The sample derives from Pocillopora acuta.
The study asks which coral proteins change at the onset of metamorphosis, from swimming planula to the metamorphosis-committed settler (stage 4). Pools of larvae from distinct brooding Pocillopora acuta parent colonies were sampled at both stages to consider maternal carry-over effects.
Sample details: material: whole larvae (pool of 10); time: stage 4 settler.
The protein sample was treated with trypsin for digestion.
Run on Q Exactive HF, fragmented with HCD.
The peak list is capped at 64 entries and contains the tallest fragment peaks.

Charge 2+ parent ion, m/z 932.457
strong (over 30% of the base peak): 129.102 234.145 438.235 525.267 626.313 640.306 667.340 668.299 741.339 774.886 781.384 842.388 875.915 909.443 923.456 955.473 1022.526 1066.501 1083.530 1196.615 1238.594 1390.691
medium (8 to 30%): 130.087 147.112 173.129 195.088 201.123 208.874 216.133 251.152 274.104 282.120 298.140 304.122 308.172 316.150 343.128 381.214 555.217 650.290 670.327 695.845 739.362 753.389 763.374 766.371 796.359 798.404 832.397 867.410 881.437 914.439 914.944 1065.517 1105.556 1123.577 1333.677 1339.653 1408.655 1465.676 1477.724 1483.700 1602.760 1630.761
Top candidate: ISDASGHLQITDTSGFSK [0.60]; or LSDASGHLQITDTSGFSK [0.40]
Peak assignments for the leading candidate:
| m/z | ion |
|---|---|
| 129.102 | y1-H2O+ |
| 130.087 | y1-NH3+ |
| 147.112 | y1+ |
| 173.129 | a2+ |
| 195.088 | internal GH |
| 201.123 | b2+ |
| 216.133 | y2-H2O+ |
| 234.145 | y2+ |
| 251.152 | internal HL |
| 274.104 | internal SDA |
| 282.120 | internal SGH |
| 298.140 | b3-H2O+ |
| 308.172 | internal GHL |
| 316.150 | b3+ |
| 381.214 | y3+ |
| 438.235 | y4+ |
| 525.267 | y5+ |
| 626.313 | y6+ |
| 640.306 | a7+ |
| 650.290 | b7-H2O+ |
| 667.340 | y12++ |
| 668.299 | b7+ |
| 670.327 | b13++ |
| 695.845 | y13++ |
| 739.362 | y14++ |
| 741.339 | y7+ |
| 753.389 | a8+ |
| 763.374 | b8-H2O+ |
| 766.371 | y15-NH3++ |
| 774.886 | y15++ |
| 781.384 | b8+ |
| 832.397 | y16++ |
| 842.388 | y8+ |
| 875.915 | y17++ |
| 909.443 | b9+ |
| 923.456 | precursor-H2O++ |
| 955.473 | y9+ |
| 1022.526 | b10+ |
| 1065.517 | y10-H2O+ |
| 1066.501 | y10-NH3+ |
| 1083.530 | y10+ |
| 1105.556 | b11-H2O+ |
| 1123.577 | b11+ |
| 1196.615 | y11+ |
| 1238.594 | b12+ |
| 1333.677 | y12+ |
| 1339.653 | b13+ |
| 1390.691 | y13+ |
| 1477.724 | y14+ |
| 1483.700 | b15+ |
| 1630.761 | b16+ |